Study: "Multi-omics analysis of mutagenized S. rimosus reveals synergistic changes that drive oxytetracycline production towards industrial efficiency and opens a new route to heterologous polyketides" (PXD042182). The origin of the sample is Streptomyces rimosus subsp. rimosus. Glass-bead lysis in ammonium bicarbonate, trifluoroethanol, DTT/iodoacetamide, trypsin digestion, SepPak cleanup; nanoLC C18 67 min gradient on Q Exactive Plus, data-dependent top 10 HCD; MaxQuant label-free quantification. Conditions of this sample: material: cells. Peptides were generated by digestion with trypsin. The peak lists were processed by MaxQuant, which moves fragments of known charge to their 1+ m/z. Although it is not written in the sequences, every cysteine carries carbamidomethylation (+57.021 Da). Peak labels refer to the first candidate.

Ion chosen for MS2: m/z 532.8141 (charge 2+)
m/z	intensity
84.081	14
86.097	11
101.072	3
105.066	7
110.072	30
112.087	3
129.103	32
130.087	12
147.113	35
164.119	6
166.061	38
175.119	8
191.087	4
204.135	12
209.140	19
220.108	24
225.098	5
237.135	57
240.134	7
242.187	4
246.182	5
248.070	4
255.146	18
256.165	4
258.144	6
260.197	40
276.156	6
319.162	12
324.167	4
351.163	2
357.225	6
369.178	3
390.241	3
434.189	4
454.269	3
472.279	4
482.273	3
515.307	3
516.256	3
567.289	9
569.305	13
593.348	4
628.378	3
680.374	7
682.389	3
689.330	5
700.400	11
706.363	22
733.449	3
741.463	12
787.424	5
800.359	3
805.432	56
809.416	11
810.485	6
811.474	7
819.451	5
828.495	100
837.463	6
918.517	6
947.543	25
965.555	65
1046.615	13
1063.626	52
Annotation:
147.11: y1
260.20: y2
472.28: y4
628.38: y5
741.46: y6
828.50: y7
965.56: y8
237.14: b2
324.17: b3
593.35: b5
805.43: b7
918.52: b8
129.10: y1-H2O
130.09: y1-NH3
242.19: y2-H2O
454.27: y4-H2O
810.49: y7-H2O
811.47: y7-NH3
947.54: y8-H2O
787.42: b7-H2O
209.14: a2
225.10: internal-HS
357.23: internal-SLR
482.27: internal-LRPD
84.08: Imm-K-NH3
86.10: Imm-L/I
110.07: Imm-H
112.09: Imm-R-NH3
What it could be:
  VHSLRPDIK (near certain, 99%)
Modified residues: none | Elemental formula: C47H81N15O13 | Error: -0.2 ppm | Intensity explained: 62% | Bond coverage: 7 of 8 | Organism: Streptomyces rimosus | Neutral mass: 1063.614 Da